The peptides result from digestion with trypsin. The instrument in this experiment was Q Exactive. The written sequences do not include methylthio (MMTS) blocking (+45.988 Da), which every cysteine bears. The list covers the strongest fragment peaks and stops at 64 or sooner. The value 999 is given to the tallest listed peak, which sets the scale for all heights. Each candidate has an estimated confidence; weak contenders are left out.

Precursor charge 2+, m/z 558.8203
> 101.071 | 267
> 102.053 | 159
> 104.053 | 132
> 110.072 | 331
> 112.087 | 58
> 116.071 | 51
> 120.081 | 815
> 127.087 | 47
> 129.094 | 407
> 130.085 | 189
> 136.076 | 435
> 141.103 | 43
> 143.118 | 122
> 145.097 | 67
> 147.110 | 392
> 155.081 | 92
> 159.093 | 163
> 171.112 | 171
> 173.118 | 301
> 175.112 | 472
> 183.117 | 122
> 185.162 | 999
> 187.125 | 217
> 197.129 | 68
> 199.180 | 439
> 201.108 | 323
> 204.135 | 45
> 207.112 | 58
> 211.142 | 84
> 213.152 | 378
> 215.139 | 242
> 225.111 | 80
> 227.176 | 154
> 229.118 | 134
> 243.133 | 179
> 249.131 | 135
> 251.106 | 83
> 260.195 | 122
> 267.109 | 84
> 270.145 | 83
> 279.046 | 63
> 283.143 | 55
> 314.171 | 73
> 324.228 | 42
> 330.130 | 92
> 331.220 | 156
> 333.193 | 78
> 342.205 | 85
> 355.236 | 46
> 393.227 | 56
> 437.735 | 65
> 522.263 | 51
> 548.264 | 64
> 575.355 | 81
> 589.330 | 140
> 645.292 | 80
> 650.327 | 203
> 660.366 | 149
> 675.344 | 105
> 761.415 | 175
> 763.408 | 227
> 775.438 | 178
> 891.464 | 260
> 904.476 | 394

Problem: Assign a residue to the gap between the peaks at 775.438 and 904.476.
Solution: The difference is 129.038, which corresponds to glutamate (E), residue mass 129.043.

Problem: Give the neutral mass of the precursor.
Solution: Subtract 1.00728 from the m/z and multiply the result by 2: 1115.626 Da.

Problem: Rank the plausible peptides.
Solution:
1) VLEAEMLALK, 95%

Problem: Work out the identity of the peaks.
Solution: {"y_1 +K": 147.110, "y_2 +L": 260.195, "y_5 +MLA": 575.355, "y_7 +AE": 775.438, "y_8 +E": 904.476, "b_3 +VLE": 342.205, "y_1-NH3": 130.085, "a_2": 185.162, "int(LEA)": 314.171, "int(EAE)": 330.130, "imm. E": 102.053, "imm. M": 104.053}

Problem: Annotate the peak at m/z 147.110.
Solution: The ion y_1 gives the peak at m/z 147.110; it corresponds to the last residue (K), charge 1+.

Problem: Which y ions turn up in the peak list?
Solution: y1, y2, y5, y7 and y8.

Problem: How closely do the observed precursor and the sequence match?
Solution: The error is 0.0 ppm relative to the theoretical m/z of 558.8203.

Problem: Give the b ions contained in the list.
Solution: b3.